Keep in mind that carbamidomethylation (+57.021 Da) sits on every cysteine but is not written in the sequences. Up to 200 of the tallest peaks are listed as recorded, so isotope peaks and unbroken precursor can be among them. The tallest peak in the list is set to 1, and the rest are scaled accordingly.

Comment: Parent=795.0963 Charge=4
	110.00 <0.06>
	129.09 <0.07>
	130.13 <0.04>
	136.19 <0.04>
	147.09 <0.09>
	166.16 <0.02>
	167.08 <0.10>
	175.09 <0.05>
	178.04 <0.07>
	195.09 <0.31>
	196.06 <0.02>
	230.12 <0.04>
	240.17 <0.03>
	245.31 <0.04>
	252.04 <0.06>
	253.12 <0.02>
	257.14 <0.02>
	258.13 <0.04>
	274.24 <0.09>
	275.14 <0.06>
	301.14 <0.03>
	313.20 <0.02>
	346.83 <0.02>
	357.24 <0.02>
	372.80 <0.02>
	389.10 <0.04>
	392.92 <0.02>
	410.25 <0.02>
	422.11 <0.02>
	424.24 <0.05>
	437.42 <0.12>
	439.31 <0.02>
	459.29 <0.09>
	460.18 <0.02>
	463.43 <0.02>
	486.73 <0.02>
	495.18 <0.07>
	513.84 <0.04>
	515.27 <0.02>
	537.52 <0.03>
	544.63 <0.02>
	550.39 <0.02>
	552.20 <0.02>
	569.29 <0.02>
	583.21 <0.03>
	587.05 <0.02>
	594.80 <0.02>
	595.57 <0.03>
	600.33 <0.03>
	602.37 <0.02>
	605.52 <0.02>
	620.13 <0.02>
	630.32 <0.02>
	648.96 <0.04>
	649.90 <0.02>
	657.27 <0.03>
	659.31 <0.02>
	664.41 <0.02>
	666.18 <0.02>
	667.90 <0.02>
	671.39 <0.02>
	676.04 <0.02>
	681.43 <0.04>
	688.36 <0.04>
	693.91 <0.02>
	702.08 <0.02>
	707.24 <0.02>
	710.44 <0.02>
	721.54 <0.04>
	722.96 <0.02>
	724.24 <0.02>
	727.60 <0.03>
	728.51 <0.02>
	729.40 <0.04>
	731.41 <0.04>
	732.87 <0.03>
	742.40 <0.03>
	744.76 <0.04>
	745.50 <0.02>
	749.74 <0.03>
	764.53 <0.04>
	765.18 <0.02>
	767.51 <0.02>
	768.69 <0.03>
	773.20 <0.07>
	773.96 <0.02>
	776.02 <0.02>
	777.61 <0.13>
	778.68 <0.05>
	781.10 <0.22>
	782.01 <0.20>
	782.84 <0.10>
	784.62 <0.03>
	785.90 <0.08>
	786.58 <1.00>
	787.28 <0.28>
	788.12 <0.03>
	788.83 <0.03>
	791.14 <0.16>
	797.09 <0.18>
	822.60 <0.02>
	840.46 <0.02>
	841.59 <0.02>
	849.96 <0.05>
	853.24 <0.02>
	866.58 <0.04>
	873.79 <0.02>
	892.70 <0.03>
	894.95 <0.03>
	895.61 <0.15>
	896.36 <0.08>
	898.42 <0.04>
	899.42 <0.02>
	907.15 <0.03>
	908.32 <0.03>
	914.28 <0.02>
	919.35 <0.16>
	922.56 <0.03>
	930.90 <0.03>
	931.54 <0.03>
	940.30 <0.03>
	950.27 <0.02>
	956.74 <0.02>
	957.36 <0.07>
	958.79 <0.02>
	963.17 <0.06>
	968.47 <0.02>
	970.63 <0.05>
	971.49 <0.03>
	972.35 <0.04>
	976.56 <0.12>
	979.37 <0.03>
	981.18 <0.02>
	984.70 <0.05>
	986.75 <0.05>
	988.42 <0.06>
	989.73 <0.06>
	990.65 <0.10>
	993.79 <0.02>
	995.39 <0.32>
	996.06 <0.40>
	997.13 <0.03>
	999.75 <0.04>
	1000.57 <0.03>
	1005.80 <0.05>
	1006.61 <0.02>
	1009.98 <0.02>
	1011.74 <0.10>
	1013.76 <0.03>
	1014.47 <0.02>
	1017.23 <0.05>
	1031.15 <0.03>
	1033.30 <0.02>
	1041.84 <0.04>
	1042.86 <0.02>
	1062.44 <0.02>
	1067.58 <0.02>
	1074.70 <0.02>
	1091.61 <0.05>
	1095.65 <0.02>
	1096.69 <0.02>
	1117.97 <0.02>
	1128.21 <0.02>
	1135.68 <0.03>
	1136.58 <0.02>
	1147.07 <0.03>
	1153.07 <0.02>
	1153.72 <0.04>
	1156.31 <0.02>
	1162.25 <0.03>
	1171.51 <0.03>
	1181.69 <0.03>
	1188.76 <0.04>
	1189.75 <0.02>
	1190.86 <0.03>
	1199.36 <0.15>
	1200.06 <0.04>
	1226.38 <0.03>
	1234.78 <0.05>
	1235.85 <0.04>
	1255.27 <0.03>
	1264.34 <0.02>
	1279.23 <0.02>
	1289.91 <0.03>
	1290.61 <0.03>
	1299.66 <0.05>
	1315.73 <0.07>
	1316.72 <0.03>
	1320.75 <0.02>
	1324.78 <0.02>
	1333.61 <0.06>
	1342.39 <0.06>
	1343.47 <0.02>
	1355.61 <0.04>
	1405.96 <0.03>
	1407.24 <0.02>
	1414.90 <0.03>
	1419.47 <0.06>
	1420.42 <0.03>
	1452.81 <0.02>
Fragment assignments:
y1 +K 147.09
y4 +PSQ 459.29
y7 2+ +ERE 437.42
y8 +D 988.42
y20 2+ 1199.36
b2 +GH 195.09
b3 +G 252.04
b5 +GD 424.24
b6 +A 495.18
b9 +SQA 781.10
a2 167.08
b19 2+ or y27 3+ 995.39
immonium H 110.00
y4 M+1 460.18
ID: GHGGDASQASEVNRDESYEAEDEREPSQK, confident
Modifications: none
Monoisotopic mass: 3176.3515 Da
Bonds covered: 9 of 28
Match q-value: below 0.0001
Species: Toxoplasma gondii
Observed mass: 3176.356 Da
Order not shown by the fragments: G1-H2, G4-D5, S7-A9, S10-E21, E23-E25, P26-Q28

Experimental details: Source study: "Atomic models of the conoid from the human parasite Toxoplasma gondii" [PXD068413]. The sample material stems from Toxoplasma gondii. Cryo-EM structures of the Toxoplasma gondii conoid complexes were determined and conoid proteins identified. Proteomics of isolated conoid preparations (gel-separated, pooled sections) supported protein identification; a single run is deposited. Protein cleavage by trypsin. Data were collected on Orbitrap Eclipse. Fragment tolerance: 0.5 m/z.